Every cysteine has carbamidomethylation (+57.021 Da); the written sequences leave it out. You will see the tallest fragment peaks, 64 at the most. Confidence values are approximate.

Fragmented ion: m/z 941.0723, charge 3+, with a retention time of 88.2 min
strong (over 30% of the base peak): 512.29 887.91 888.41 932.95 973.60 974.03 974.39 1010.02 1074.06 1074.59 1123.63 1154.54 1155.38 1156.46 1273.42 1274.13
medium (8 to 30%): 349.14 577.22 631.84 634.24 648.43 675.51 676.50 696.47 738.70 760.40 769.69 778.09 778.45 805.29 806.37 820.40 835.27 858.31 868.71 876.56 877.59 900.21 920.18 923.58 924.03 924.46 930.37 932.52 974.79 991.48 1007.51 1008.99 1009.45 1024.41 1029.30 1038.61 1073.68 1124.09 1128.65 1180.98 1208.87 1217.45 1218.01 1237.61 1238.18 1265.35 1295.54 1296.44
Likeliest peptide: IYIDM[Oxidation]NNRPEEYLM[Oxidation]SNMYYDSK (secure)
Formula: C122H181N29O42S3; Error: -4.6 ppm; Bond coverage: 10 of 21; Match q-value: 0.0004; Protein's organism: Prymnesium parvum; Observed mass: 2820.195 Da; Stretches of unproven order: I1-Y2, I3-E10, S15-N16, D20-K22
Marked peaks: 349.14 [y3] | 512.29 [y4] | 631.84 [b10²⁺] | 634.24 [b5-H2O or y10²⁺] | 675.51 [y5] | 696.47 [b11²⁺] | 778.09 [b12²⁺] | 806.37 [y6] | 1007.51 [y8] | 1074.06 [b17²⁺] | 1154.54 [y9] | 1155.38 [y9+i] | 1273.42 [y20²⁺]

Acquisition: Organism(s): Prymnesium parvum. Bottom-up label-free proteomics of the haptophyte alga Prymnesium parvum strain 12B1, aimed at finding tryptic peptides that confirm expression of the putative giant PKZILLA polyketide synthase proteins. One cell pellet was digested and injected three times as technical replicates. Sample details: strain: 12B1; material: lyophilized cell pellet; extract: tryptic peptides (urea/SDS lysate). Protease for the digest: trypsin. Acquired on Orbitrap Fusion with CID. Expect fragment mass errors of up to 0.5 m/z.